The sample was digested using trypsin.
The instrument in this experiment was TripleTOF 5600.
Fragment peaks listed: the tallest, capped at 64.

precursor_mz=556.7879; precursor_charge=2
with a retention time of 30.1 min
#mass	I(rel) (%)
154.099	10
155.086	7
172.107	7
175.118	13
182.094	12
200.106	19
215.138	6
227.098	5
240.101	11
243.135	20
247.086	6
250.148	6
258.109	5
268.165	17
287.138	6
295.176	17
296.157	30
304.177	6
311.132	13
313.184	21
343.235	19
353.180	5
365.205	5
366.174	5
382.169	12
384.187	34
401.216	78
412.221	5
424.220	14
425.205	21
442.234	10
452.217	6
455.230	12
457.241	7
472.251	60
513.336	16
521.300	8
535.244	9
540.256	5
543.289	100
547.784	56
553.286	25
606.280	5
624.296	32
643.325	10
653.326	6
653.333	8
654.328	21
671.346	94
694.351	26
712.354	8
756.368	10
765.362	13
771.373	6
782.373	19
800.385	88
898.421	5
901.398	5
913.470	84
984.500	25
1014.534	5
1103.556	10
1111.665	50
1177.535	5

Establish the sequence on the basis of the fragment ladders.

The precursor has m/z 556.7879 and charge 2+, which gives a neutral mass of 1111.561 Da.

Beginning at water plus a proton (19.018), read the y ions from the C-terminus:
y1 175.118: +156.100 = R
y3 401.216: +226.098 = a gap consistent with E + P
y4 472.251: +71.035 = A
y5 543.289: +71.038 = A
y6 671.346: +128.057 = Q
y7 800.385: +129.039 = E
y8 913.470: +113.085 = L/I
y9 984.500: +71.030 = A
MH+ minus the last y ion: 128.07 = Q

b ladder (N-terminus first), start = proton (1.007):
b2 200.106: +199.099 = a gap consistent with A + Q
b3 313.184: +113.078 = L/I
b4 442.234: +129.050 = E
b? 712.354: +270.120 = a stretch that the mass alone does not identify
Subtracting water and the last b ion from MH+: 382.20 = a stretch that the mass alone does not identify

Together the steps give QALEQAA[226.098]R, with each open stretch written as its mass. Any L could be I.

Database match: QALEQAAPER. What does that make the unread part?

- PE: calculated 226.095, observed 226.098
Whole peptide: calculated 1111.562 Da, measured 1111.561.

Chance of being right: 0.99
Fragment ions:
172.107	a2
175.118	y1
182.094	b2-H2O
200.106	b2
215.138	internal-LE-CO
243.135	internal-LE
258.109	internal-EQ
287.138	y2-NH3
295.176	b3-H2O
296.157	b3-NH3
313.184	b3
384.187	y3-NH3
401.216	y3
424.220	b4-H2O
425.205	b4-NH3
442.234	b4
455.230	y4-NH3
457.241	y8++
472.251	y4
543.289	y5
547.784	parent-H2O++
624.296	b6-NH3
653.333	y6-H2O
654.328	y6-NH3
671.346	y6
694.351	b7-H2O
712.354	b7
782.373	y7-H2O
800.385	y7
913.470	y8
984.500	y9